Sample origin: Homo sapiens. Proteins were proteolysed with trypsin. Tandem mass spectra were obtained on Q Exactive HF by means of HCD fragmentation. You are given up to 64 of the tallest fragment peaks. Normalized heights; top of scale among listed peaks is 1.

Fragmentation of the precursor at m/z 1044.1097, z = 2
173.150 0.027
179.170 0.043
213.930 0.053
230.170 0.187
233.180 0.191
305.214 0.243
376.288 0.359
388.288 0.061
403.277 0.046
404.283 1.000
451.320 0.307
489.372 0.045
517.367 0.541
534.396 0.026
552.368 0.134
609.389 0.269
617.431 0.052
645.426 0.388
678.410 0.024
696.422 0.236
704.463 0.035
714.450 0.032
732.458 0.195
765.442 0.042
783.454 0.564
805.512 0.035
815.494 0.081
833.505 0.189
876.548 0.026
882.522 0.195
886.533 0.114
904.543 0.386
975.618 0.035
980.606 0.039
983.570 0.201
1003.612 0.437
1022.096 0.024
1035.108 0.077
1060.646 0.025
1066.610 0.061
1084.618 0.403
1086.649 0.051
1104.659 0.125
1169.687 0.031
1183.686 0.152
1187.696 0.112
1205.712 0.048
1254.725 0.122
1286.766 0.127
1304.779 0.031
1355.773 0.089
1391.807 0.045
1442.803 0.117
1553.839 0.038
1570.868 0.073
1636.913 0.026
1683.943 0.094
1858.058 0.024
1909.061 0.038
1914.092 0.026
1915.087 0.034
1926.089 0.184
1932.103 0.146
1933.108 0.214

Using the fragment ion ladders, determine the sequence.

The neutral mass is 2086.205 Da for the 2+ precursor at m/z 1044.1097.

y ladder from the C-terminus, baseline water + proton = 19.018:
y1 451.320: +432.302 = K(+304.21)
y2 552.368: +101.048 = T
y3 609.389: +57.021 = G
y4 696.422: +87.033 = S
y5 783.454: +87.032 = S
y6 882.522: +99.068 = V
y7 983.570: +101.048 = T
y8 1084.618: +101.048 = T
y9 1183.686: +99.068 = V
y10 1254.725: +71.039 = A
y11 1355.773: +101.048 = T
y12 1442.803: +87.030 = S
y13 1570.868: +128.065 = Q
y14 1683.943: +113.075 = L/I
Subtract the last y ion from the whole peptide (MH+): 403.27 = V with the terminal +304.21

b series from the N-terminal end, starting value H+ (1.007):
b1 404.283: +403.276 = V with the terminal +304.21
b2 517.367: +113.084 = L/I
b3 645.426: +128.059 = Q
b4 732.458: +87.032 = S
b5 833.505: +101.047 = T
b6 904.543: +71.038 = A
b7 1003.612: +99.069 = V
b8 1104.659: +101.047 = T
b9 1205.712: +101.053 = T
b10 1304.779: +99.067 = V
b11 1391.807: +87.028 = S
b ion 1636.913: +245.106 = an unresolved gap
Last b ion to MH+ minus water: 432.29 = K(+304.21)

Result: (+304.21)-VIQSTAVTTVSSGTK(+304.21), 2086.213 Da (calculated). Note that the steps do not separate L from I.

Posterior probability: 99%
Fragment matches:
- 451.320: y1 +K(+304.21)
- 552.368: y2 +T
- 609.389: y3 +G
- 696.422: y4 +S
- 783.454: y5 +S
- 882.522: y6 +V
- 983.570: y7 +T
- 1084.618: y8 +T
- 1183.686: y9 +V
- 1254.725: y10 +A
- 1355.773: y11 +T
- 1442.803: y12 +S
- 1570.868: y13 +Q
- 1683.943: y14 +I
- 404.283: b1 +(+304.21)-V
- 517.367: b2 +I
- 645.426: b3 +Q
- 732.458: b4 +S
- 833.505: b5 +T
- 904.543: b6 +A
- 1003.612: b7 +V
- 1104.659: b8 +T
- 1205.712: b9 +T
- 1304.779: b10 +V
- 1391.807: b11 +S
- 1636.913: b14 +SGT
- 678.410: y4-H2O
- 765.442: y5-H2O
- 1066.610: y8-H2O
- 1553.839: y13-NH3
- 714.450: b4-H2O
- 815.494: b5-H2O
- 886.533: b6-H2O
- 1086.649: b8-H2O
- 1187.696: b9-H2O
- 1286.766: b10-H2O
- 376.288: a1
- 489.372: a2
- 617.431: a3
- 704.463: a4
- 805.512: a5
- 876.548: a6
- 975.618: a7
- 1035.108: precursor-H2O++
- 305.214: whole tag